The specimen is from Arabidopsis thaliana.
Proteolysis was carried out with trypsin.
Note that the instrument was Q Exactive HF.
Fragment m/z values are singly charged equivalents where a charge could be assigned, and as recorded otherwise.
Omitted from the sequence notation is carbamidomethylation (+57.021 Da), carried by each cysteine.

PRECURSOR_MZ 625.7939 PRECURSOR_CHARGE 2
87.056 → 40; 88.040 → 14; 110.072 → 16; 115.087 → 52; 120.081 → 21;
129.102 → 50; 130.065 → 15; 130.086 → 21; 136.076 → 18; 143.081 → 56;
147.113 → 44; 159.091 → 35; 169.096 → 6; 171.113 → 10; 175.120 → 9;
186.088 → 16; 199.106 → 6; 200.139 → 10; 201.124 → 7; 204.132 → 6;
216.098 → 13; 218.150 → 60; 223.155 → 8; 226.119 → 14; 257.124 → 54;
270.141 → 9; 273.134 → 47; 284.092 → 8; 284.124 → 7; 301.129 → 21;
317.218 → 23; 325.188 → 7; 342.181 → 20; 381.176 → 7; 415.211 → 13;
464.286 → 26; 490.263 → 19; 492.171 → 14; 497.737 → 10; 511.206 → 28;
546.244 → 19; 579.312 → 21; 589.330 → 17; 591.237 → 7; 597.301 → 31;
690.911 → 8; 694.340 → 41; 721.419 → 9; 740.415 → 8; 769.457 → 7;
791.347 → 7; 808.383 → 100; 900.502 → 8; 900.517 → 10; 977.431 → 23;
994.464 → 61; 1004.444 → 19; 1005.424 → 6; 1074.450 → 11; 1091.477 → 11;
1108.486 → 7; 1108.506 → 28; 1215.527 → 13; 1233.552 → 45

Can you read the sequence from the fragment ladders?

Precursor m/z 625.7939, charge 2+, neutral mass 1249.573 Da.

y ions: C-terminus first, starting mass water plus a proton (19.018):
y1 147.113: +128.095 = K
y2 218.150: +71.037 = A
y3 317.218: +99.068 = V
y4 464.286: +147.068 = F
y5 579.312: +115.026 = D
y6 694.340: +115.028 = D
y7 808.383: +114.043 = N
y8 994.464: +186.081 = W
y9 1108.506: +114.042 = N
Last y ion to whole peptide (MH+): 142.07 = a gap consistent with A + A

From a start of one proton (1.007), the b ions read from the N-terminal end:
b2 143.081: +142.074 = a gap consistent with A + A
b3 257.124: +114.043 = N

That gives [142.074 Da]NWNDDFVAK; these steps do not settle the rest.

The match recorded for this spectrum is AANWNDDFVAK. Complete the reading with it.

AA weighs 142.074, for the gap of 142.074.
The whole peptide comes to 1249.573 Da, against 1249.573 measured.

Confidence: very high
Assignments: 87.056: imm N; 88.040: imm D; 115.087: a2; 120.081: imm F; 129.102: y1-H2O; 130.086: y1-NH3; 143.081: b2; 147.113: y1; 159.091: imm W; 171.113: int(VA); 186.088: int(AN); 200.139: y2-H2O; 201.124: y2-NH3; 218.150: y2; 257.124: b3; 273.134: int(NW-CO); 301.129: int(NW); 317.218: y3; 464.286: y4; 492.171: int(NDDF); 497.737: y8++; 546.244: y9-NH3++; 579.312: y5; 694.340: y6; 808.383: y7; 977.431: y8-NH3; 994.464: y8; 1091.477: y9-NH3; 1108.506: y9